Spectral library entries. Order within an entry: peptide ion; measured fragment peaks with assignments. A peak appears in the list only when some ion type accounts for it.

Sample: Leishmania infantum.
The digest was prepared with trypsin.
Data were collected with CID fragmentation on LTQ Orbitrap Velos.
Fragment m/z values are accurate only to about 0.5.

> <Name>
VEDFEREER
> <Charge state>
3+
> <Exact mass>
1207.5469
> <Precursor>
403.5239
Mass         Int.         annotation
201.12       9            a2+
229.16       8            b2+
397.66       3            parent-H2O+++
433.41       9            y3+ or y6++
490.87       100          y7++
546.43       5            y8-H2O++
555.35       52           y8++
END
Confidence in the match: almost certain

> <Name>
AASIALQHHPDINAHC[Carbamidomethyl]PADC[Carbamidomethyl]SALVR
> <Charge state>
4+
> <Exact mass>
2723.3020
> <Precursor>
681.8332
Mass         Int.         annotation
545.31       5            y5+
574.92       42           y10++
579.93       84           b16+++
674.30       39           b19+++
705.45       17           y6+
706.38       8            y6+ isotope
720.64       12           b14++
771.47       44           y20+++
789.17       46           b15++
795.08       100          y21+++
820.52       10           y7+
821.52       6            y7+ isotope
832.76       33           y22+++
861.81       91           y23+++
869.24       22           b16++
898.59       25           y16++
929.55       8            b9+
988.53       47           y9+
989.53       27           y9+ isotope
END
Confidence in the match: almost certain

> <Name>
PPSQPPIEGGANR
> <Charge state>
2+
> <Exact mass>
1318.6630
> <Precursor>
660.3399
Mass         Int.         annotation
410.30       23           b4+
455.92       44           y9++
474.22       22           y5+
510.72       8            y10-H2O++
603.19       40           y6+
611.97       25           y12++
651.55       56           parent-H2O++
813.38       20           y8+
846.38       14           b8+
910.50       100          y9+
911.49       35           y9+ isotope
1021.52      9            y10-NH3+
1125.59      7            y11+
END
Confidence in the match: almost certain